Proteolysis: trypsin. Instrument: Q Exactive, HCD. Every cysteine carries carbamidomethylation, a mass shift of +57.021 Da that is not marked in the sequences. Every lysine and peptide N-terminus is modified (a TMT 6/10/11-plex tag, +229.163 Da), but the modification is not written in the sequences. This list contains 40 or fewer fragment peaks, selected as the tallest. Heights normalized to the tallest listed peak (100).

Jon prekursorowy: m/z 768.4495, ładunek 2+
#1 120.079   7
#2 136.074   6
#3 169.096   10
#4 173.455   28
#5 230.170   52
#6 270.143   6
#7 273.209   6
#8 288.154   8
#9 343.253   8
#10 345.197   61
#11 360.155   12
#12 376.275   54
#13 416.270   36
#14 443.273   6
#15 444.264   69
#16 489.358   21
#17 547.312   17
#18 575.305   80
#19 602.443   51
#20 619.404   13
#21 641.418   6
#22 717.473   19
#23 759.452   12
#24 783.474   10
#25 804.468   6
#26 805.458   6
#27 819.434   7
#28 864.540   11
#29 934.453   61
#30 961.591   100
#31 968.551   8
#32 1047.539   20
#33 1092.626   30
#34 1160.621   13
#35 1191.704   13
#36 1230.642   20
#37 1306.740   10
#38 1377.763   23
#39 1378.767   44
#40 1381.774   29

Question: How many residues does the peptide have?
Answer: The peptide is 9 residues long.

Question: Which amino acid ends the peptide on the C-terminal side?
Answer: Lysine [K].

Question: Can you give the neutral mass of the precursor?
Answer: Multiplying (m/z − 1.00728) by 2 gives a neutral mass of 1534.884 Da.

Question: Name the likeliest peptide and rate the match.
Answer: DVMPFDLLK, 99%

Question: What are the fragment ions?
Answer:
ion	m/z
F immonium	120.079
intact tag	230.170
b1	345.197
int. PFD	360.155
y1	376.275
a2	416.270
b2	444.264
y2	489.358
a3	547.312
b3	575.305
y3	602.443
y4	717.473
parent-H2O++	759.452
b5	819.434
y5	864.540
b6	934.453
y6	961.591
b7	1047.539
y7	1092.626
b8	1160.621
y8	1191.704